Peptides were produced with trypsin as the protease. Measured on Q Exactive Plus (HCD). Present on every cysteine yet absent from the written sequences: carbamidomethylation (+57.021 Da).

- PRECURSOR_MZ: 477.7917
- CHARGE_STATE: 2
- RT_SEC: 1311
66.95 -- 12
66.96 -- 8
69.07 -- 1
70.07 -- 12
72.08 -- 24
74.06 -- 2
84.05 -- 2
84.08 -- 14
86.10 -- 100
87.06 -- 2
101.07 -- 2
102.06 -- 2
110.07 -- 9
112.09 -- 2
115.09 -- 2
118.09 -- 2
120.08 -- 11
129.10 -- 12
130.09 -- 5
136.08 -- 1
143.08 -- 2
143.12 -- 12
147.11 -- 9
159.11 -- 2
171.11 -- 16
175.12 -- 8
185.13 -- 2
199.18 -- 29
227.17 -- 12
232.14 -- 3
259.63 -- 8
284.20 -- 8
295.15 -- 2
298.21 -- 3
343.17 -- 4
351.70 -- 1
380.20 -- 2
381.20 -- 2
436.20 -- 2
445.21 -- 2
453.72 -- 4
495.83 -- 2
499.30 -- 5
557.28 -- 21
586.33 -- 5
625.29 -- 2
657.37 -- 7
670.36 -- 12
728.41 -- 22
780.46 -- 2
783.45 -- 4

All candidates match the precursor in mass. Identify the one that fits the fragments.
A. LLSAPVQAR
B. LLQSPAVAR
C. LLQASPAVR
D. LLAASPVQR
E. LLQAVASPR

Answer: D
Matched b and y ions stand at 4 for A, 4 for B, 4 for C, 8 for D and 4 for E.

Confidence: 0.99
Peak identities: {"y1": 175.12, "y4": 499.30, "y5": 586.33, "y6": 657.37, "y7": 728.41, "b2": 227.17, "b3": 298.21, "b8": 780.46, "a2": 199.18, "internal AA-CO": 115.09, "internal AA": 143.08, "internal LA": 185.13, "imm(P)": 70.07, "imm(V)": 72.08, "imm(Q-NH3)": 84.05, "imm(L/I)": 86.10, "imm(Q)": 101.07, "imm(R-NH3)": 112.09}